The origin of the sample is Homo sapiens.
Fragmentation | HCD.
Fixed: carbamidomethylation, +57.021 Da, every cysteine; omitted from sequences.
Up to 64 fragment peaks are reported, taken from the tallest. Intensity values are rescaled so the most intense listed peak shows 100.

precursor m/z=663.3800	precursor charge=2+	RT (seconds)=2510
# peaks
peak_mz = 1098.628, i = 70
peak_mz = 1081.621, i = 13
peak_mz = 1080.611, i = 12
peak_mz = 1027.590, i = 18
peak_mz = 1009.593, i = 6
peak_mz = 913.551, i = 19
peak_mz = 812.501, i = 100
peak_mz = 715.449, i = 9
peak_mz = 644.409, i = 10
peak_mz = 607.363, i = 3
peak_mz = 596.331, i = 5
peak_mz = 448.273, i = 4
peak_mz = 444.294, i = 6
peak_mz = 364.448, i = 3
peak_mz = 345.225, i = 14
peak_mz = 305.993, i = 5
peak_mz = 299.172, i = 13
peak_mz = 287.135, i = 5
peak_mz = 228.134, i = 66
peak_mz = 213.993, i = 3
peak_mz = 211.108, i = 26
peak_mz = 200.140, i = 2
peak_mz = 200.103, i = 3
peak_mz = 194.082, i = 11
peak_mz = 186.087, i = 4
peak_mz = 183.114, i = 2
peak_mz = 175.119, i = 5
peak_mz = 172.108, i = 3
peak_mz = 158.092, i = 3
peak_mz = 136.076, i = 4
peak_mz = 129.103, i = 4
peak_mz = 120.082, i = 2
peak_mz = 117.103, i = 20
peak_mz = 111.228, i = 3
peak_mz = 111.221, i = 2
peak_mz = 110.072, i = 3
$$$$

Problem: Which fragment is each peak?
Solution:
y1: 175.12
y3: 345.23
y4: 444.29
y6: 644.41
y7: 715.45
y8: 812.50
y9: 913.55
y10: 1027.59
y11: 1098.63
b2: 228.13
b3: 299.17
y1-NH3: 158.09
y9-H2O²⁺: 448.27
y11-H2O: 1080.61
b2-NH3: 211.11
a2: 200.14
QA-CO internal: 172.11
AN internal: 186.09
QA internal: 200.10
ANT internal: 287.14
y11-H2O+i: 1081.62

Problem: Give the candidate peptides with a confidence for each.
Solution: VQANTPASLVGLR
Match confidence: firm

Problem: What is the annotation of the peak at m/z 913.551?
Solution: The m/z 913.551 peak is y9, meaning the last 9 residues (TPASLVGLR), charge 1+.

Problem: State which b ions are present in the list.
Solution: b2 and b3.

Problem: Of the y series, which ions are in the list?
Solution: y1, y3, y4, y6, y7, y8, y9, y10 and y11.